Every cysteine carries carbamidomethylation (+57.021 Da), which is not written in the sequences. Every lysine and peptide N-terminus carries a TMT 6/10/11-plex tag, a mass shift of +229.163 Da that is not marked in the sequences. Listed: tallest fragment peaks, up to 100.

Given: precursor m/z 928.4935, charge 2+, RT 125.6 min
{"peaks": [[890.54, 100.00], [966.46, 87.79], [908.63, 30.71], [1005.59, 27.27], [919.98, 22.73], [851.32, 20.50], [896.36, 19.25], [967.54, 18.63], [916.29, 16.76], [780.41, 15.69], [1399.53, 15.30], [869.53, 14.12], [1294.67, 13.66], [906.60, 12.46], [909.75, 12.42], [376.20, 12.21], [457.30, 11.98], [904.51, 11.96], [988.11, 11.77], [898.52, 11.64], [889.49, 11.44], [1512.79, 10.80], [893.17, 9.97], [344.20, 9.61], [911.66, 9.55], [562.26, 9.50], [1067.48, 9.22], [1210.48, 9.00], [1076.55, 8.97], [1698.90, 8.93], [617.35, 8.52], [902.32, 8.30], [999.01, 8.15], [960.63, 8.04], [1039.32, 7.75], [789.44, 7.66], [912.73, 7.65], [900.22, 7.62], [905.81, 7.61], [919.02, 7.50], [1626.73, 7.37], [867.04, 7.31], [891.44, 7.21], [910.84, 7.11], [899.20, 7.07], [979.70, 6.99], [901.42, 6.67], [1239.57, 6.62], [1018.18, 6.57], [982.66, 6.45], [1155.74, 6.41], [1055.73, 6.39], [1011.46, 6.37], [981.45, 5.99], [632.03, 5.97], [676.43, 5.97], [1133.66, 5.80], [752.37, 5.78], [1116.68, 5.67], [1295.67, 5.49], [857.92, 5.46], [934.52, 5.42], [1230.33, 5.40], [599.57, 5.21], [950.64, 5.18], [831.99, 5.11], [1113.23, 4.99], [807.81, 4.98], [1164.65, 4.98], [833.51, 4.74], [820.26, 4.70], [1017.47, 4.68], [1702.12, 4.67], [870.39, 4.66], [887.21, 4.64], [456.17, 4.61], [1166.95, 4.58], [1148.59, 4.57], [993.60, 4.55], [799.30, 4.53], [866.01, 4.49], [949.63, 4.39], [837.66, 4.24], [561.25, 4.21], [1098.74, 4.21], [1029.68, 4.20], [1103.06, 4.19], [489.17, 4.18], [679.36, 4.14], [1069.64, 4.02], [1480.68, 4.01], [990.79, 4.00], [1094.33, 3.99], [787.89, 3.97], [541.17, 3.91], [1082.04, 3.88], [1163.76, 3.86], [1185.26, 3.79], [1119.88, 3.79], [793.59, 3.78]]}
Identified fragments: b1 (344.20) | y1 (376.20) | b2 (457.30) | y2 (562.26) | b3 (617.35) | y3 (676.43) | a4 (752.37) | b4 (780.41) | y4 (789.44) | b5-H2O (833.51) | b5 (851.32) | y5 (890.54) | y5 13C (891.44) | b6 (966.46) | b6 13C (967.54) | y6 (1005.59) | b7 (1067.48) | y7 (1076.55) | y8 (1239.57) | b9 (1294.67) | b9 13C (1295.67) | b10 (1480.68) | y10 (1512.79)
Possible sequences:
- NLCYAN[Deamidated]TINWK: 99%
PTMs: deamidation on N6; Calculated monoisotopic mass: 1854.9704 Da; Mass error: +1.1 ppm; Intensity explained: 42%; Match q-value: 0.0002; Taxon: Homo sapiens; Order not fixed by the main ion series: none

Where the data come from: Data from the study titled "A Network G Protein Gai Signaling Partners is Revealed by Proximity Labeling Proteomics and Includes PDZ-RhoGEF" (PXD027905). Biological source: Homo sapiens. The digest was prepared with trypsin. Mass spectrometer Orbitrap Fusion, fragmentation CID. Expect fragment mass errors of up to 0.5 m/z.